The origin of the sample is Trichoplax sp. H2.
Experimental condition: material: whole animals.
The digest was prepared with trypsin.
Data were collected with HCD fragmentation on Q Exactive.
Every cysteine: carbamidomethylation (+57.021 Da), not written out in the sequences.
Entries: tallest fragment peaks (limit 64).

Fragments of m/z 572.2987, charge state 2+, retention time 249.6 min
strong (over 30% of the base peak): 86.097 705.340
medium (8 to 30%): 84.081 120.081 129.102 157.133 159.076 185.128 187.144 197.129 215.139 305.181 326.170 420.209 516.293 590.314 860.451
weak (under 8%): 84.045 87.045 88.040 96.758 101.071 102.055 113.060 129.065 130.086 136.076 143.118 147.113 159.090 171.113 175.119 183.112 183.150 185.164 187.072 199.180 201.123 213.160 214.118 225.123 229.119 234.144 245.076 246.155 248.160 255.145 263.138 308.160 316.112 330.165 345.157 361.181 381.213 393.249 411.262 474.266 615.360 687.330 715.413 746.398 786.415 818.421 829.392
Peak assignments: {"86.097": "Imm-L/I", "705.340": "y7", "187.144": "IT-CO internal", "590.314": "y6", "326.170": "b3", "305.181": "y3", "129.102": "y1-H2O", "159.076": "GT internal", "215.139": "IT internal", "197.129": "a2", "420.209": "y4", "84.081": "Imm-K-NH3", "147.113": "y1", "330.165": "TLD internal", "84.045": "a1", "818.421": "y8", "201.123": "LD-CO internal", "308.160": "b3-H2O", "687.330": "y7-H2O", "130.086": "y1-NH3", "225.123": "b2", "101.071": "Imm-Q", "171.113": "GI internal", "88.040": "Imm-D", "143.118": "GI-CO internal", "229.119": "LD internal", "248.160": "y2"}
Likeliest peptide: (-17.03)-QITLDGIDGTK (0.99)
Elemental formula: C49H82N12O19 | Monoisotopic mass: 1142.5819 Da | Precursor mass error: +0.8 ppm | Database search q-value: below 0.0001 | Protein: Uncharacterized protein (TRIADDRAFT_56157, B3RXC1) | Location: 569-579